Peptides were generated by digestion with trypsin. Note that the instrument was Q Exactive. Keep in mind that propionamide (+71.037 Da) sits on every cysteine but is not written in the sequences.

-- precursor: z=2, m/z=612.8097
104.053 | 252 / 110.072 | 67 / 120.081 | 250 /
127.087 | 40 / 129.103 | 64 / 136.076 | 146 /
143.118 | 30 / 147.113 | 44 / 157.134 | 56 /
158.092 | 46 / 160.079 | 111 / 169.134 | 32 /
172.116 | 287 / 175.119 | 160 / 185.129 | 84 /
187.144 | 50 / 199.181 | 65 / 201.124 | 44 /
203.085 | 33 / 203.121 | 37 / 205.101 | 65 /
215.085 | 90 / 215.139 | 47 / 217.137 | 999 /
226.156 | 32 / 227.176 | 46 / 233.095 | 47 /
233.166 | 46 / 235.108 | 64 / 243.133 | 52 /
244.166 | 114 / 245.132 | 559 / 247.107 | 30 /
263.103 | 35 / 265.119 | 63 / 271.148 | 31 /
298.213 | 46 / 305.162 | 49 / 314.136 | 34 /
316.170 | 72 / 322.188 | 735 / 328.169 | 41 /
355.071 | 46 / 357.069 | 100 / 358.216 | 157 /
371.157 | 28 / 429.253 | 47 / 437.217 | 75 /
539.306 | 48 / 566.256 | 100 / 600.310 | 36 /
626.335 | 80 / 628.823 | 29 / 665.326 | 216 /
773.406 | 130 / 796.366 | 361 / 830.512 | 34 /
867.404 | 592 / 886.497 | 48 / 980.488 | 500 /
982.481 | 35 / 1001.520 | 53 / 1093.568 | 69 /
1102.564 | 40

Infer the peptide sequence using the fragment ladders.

The precursor ion at m/z 612.8097 carries charge 2+, so its neutral mass is 1223.605 Da.

We read the y series from the C-terminus, starting from water plus a proton (19.018):
y1 175.119: +156.101 = R
y2 322.188: +147.069 = F
y3 437.217: +115.029 = D
y4 566.256: +129.039 = E
y5 665.326: +99.070 = V
y6 796.366: +131.040 = M
y7 867.404: +71.038 = A
y8 980.488: +113.084 = L/I
y9 1093.568: +113.080 = L/I
Last y ion to whole peptide (MH+): 131.04 = M

The b ions, taken from the N-terminus, build up from a proton (1.007):
b2 245.132: +244.125 = a gap that may be F + P, or L/I + M (this step gives no order)
b3 358.216: +113.084 = L/I
b4 429.253: +71.037 = A

Sequence matched: MLLAMVEDFR (theoretical mass 1223.604 Da). The steps do not tell L from I, so the letters chosen there are not shown by the ladders.

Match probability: 0.99
Matched peaks:
217.137: a2
322.188: y2
867.404: y7
245.132: b2
980.488: y8
796.366: y6
104.053: Imm-M
120.081: Imm-F
665.326: y5
175.119: y1
358.216: b3
566.256: y4
185.129: internal-LA
437.217: y3
316.170: internal-LAM
1093.568: y9
199.181: internal-LL-CO
235.108: internal-DF-CO
157.134: internal-LA-CO
305.162: y2-NH3
429.253: b4
158.092: y1-NH3
227.176: internal-LL
298.213: internal-LLA
263.103: internal-DF
203.085: internal-AM